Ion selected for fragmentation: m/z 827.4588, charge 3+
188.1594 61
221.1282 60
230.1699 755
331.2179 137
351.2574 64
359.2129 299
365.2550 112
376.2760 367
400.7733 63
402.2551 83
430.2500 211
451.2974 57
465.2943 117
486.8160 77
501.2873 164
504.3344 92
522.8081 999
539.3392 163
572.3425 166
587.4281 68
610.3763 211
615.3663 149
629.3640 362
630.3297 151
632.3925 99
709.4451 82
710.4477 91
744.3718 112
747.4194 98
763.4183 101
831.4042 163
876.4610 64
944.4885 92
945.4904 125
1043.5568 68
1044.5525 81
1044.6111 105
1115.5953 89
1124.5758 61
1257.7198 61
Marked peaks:
- y1, 376.28
- y2, 504.33
- y3, 632.39
- y4, 747.42
- y5, 876.46
- y7, 1124.58
- b1, 587.43
- b3^2, 365.26
- b4^2, 400.77
- b5^2, 465.29
- b6, 1044.61
- b6^2, 522.81
- b7^2, 572.34
- b8, 1257.72
- b8^2, 629.36
- y3-NH3, 615.37
- tag ion, 230.17
Candidates, best first:
* [+229.1629]-K[+229.1629]AAAEDVNVTFEDQQK[+229.1629] (almost certain)
Elemental formula: C100[13C]12H181N24[15N]3O35
Theoretical neutral mass: 2479.3527 Da
Mass error: +0.8 ppm
Bond coverage: 13 of 15
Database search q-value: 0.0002
Precursor neutral mass: 2479.355 Da
Likely co-fragmented peptide: [+229.1629]-EAAENSLVAYK[+229.1629]/2 at m/z 826.97, with b2 430.25, b3 501.29, y2 539.34, y3 610.38, b4 630.33, y4 709.45, b5 744.37, b6 831.40, b7 944.49, b8 1043.56

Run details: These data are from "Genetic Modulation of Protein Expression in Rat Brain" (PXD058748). Sample: Rattus norvegicus. Conditions of this sample: material: whole brain. The sample was digested using trypsin. MS instrument: Orbitrap Fusion | fragmentation: HCD.